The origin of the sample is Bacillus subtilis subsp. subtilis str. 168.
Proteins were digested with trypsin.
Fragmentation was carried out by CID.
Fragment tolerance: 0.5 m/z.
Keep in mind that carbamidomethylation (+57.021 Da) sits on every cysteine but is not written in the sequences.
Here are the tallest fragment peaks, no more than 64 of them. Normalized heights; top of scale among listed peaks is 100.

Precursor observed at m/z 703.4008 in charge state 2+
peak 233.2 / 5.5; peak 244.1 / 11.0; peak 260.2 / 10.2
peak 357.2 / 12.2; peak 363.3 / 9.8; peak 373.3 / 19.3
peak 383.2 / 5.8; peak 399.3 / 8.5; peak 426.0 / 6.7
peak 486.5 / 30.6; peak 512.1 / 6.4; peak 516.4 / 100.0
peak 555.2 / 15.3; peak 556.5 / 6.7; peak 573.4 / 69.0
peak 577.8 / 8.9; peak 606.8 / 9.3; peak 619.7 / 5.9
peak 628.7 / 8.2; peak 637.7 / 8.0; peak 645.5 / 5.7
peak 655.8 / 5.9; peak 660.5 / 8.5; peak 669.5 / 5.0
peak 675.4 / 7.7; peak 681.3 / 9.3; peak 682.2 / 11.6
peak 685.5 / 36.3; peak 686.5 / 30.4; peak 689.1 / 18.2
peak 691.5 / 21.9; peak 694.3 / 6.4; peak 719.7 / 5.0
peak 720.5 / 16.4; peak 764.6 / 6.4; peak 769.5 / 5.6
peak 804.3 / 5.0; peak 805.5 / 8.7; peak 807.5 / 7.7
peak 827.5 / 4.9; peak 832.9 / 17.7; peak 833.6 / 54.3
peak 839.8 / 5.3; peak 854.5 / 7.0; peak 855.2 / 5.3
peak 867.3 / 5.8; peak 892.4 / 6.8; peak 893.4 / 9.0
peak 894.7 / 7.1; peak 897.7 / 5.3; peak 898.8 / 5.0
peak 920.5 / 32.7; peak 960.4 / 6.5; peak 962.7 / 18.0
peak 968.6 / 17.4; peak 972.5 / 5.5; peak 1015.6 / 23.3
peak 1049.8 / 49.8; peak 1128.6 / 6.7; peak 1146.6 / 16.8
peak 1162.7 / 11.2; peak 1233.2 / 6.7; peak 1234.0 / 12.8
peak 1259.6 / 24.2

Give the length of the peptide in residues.
Number of residues: 12.

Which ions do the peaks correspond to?
244.1 b2, 260.2 y2, 357.2 b3, 373.3 y3, 486.5 y4, 516.4 y9-H2O++, 555.2 b5-H2O, 556.5 y5-NH3, 573.4 y5 or b5, 669.5 y6-NH3, 686.5 y6, 720.5 b6, 805.5 a7, 833.6 y7, 892.4 a8, 920.5 b8, 962.7 y8, 1015.6 b9-H2O, 1049.8 y9, 1128.6 b10-H2O, 1146.6 b10, 1162.7 y10, 1234.0 y11, 1259.6 b11

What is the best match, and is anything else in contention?
(carb)-EALSEFLSIILK
Conf.: 85%